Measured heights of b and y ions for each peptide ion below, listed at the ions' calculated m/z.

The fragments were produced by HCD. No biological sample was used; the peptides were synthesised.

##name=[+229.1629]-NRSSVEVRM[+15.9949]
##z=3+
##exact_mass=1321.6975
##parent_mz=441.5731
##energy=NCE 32
166.05; 14 [y1]
250.66; 19 [b2++]
294.18; 6 [b3++]
337.69; 5 [b4++]
344.21; 4 [b1]
387.23; 13 [b5++]
421.22; 12 [y3]
451.75; 100 [b6++]
501.28; 32 [b7++]
550.27; 17 [y4]
579.33; 7 [b8++]
649.33; 5 [y5]
736.37; 3 [y6]
823.40; 3 [y7]
902.49; 8 [b6]
1001.56; 3 [b7]

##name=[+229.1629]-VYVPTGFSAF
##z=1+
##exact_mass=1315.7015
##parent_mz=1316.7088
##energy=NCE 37
329.24; 57 [b1]
492.30; 100 [b2]
591.37; 28 [b3]
726.35; 2 [y7]
789.47; 1 [b5]
846.49; 2 [b6]

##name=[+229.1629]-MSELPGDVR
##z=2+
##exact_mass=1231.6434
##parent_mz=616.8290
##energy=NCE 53
175.12; 83 [y1]
274.19; 100 [y2]
361.21; 22 [b1]
448.24; 24 [b2]
543.29; 2 [y5]
577.29; 29 [b3]
656.37; 1 [y6]
690.37; 3 [b4]

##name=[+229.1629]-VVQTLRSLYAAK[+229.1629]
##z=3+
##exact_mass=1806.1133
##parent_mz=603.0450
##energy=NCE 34
329.24; 58 [b1]
341.21; 9 [y4++]
376.28; 48 [y1]
428.31; 21 [b2]
447.31; 64 [y2]
463.80; 85 [b6++]
507.32; 18 [b7++]
518.35; 88 [y3]
556.37; 21 [b3]
563.86; 21 [b8++]
575.86; 12 [y8++]
626.38; 9 [y9++]
645.39; 27 [b9++]
657.41; 30 [b4]
680.91; 18 [b10++]
681.41; 91 [y4]
690.41; 33 [y10++]
716.43; 15 [b11++]
739.95; 100 [y11++]
770.50; 12 [b5]
794.50; 24 [y5]
881.53; 30 [y6]

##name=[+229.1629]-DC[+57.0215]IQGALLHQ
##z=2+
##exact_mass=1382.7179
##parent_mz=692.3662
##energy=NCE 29
147.08; 12 [y1]
284.14; 100 [y2]
345.20; 10 [b1]
397.22; 15 [y3]
505.23; 6 [b2]
510.30; 6 [y4]
581.34; 2 [y5]
618.31; 11 [b3]
619.33; 44 [b9++]
638.36; 4 [y6]
746.37; 13 [b4]
766.42; 1 [y7]
803.39; 16 [b5]
874.43; 65 [b6]
987.51; 80 [b7]
1039.54; 2 [y9]
1100.60; 81 [b8]

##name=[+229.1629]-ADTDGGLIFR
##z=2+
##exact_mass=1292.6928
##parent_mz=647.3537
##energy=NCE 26
175.12; 31 [y1]
301.21; 9 [b1]
322.19; 4 [y2]
416.23; 39 [b2]
517.28; 4 [b3]
632.31; 90 [b4]
662.40; 100 [y6]
746.35; 12 [b6]
777.43; 4 [y7]
859.44; 33 [b7]
878.47; 37 [y8]
972.52; 33 [b8]
993.50; 13 [y9]
1119.59; 20 [b9]

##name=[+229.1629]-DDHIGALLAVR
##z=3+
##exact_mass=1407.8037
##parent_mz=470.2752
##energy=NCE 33
175.12; 13 [y1]
274.19; 2 [y2]
299.15; 48 [b3++]
355.69; 6 [b4++]
384.20; 28 [b5++]
419.72; 24 [b6++]
458.31; 23 [y4]
460.22; 54 [b2]
476.26; 6 [b7++]
532.80; 2 [b8++]
571.39; 17 [y5]
597.28; 83 [b3]
642.43; 16 [y6]
699.45; 100 [y7]
812.54; 10 [y8]
838.43; 2 [b6]

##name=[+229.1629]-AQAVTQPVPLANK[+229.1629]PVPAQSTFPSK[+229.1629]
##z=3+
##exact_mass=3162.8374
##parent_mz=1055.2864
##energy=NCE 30
301.21; 24 [b1]
376.28; 53 [y1]
429.27; 23 [b2]
500.30; 36 [b3]
560.36; 93 [y3]
599.37; 56 [b4]
700.42; 29 [b5]
707.43; 20 [y4]
828.48; 73 [b6]
873.02; 19 [y12++]
889.04; 77 [b13++]
895.51; 18 [y6]
925.53; 8 [b7]
937.57; 13 [b14++]
965.56; 12 [y14++]
987.10; 69 [b15++]
1023.57; 78 [y7]
1024.60; 51 [b8]
1070.63; 63 [y16++]
1071.15; 40 [b17++]
1168.69; 37 [y18++]
1178.69; 11 [b19++]
1191.66; 100 [y9]
1283.24; 12 [y20++]
1387.78; 56 [y11]

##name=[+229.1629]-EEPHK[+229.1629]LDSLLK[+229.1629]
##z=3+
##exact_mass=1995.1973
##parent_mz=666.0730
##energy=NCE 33
359.21; 19 [b1]
376.28; 31 [y1]
488.26; 41 [b2]
489.36; 17 [y2]
540.32; 27 [b5++]
585.31; 3 [b3]
596.86; 16 [b6++]
602.44; 6 [y3]
637.93; 18 [y7++]
654.37; 100 [b7++]
689.48; 55 [y4]
697.89; 9 [b8++]
706.46; 6 [y8++]
722.37; 9 [b4]
754.43; 13 [b9++]
754.98; 54 [y9++]
804.50; 13 [y5]
810.97; 19 [b10++]
819.50; 13 [y10++]
917.59; 15 [y6]